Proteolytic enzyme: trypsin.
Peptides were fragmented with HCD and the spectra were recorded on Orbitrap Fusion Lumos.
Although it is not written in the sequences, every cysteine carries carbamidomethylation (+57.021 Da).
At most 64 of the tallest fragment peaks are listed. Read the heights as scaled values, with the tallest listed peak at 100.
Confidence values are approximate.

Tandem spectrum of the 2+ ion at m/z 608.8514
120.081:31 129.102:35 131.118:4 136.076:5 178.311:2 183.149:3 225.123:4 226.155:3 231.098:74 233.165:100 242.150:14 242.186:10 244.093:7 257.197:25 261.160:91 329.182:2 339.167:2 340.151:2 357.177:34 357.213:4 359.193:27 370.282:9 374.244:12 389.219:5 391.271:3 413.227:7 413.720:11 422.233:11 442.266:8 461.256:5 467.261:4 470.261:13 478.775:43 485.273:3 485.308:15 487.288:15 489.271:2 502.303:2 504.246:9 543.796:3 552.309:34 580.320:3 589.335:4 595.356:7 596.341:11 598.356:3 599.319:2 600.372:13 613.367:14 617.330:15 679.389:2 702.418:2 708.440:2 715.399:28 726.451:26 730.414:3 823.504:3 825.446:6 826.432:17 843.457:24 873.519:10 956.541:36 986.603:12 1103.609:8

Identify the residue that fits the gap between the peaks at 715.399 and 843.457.
Spacing 128.058 -> glutamine (Q), residue mass 128.059.

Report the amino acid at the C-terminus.
That is aspartate (D).

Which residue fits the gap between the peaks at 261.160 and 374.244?
Spacing 113.084 -> leucine or isoleucine (L/I), residue mass 113.084.

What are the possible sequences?
IFLQDIKKPD
Match probability: 99%

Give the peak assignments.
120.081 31 F immonium
129.102 35 ?
131.118 4 ?
136.076 5 ?
178.311 2 ?
183.149 3 ?
225.123 4 ?
226.155 3 internal-KP
231.098 74 y2
233.165 100 a2
242.150 14 internal-LQ
242.186 10 internal-IK
244.093 7 internal-QD
257.197 25 internal-KK
261.160 91 b2
329.182 2 ?
339.167 2 ?
340.151 2 ?
357.177 34 internal-LQD
357.213 4 internal-DIK
359.193 27 y3
370.282 9 internal-IKK
374.244 12 b3
389.219 5 internal-FLQ
391.271 3 ?
413.227 7 y7-H2O++
413.720 11 y7-NH3++
422.233 11 y7++
442.266 8 ?
461.256 5 ?
467.261 4 ?
470.261 13 y4-NH3
478.775 43 y8++
485.273 3 b4-NH3
485.308 15 internal-DIKK
487.288 15 y4
489.271 2 ?
502.303 2 b4
504.246 9 internal-FLQD
543.796 3 y9-NH3++
552.309 34 y9++
580.320 3 ?
589.335 4 a5
595.356 7 ?
596.341 11 ?
598.356 3 ?
599.319 2 b5-H2O
600.372 13 y5
613.367 14 ?
617.330 15 b5
679.389 2 ?
702.418 2 a6
708.440 2 ?
715.399 28 y6
726.451 26 ?
730.414 3 b6
823.504 3 ?
825.446 6 y7-H2O
826.432 17 y7-NH3
843.457 24 y7
873.519 10 ?
956.541 36 y8
986.603 12 b8
1103.609 8 y9

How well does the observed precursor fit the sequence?
The calculated m/z is 608.8504, so the error is +1.6 ppm.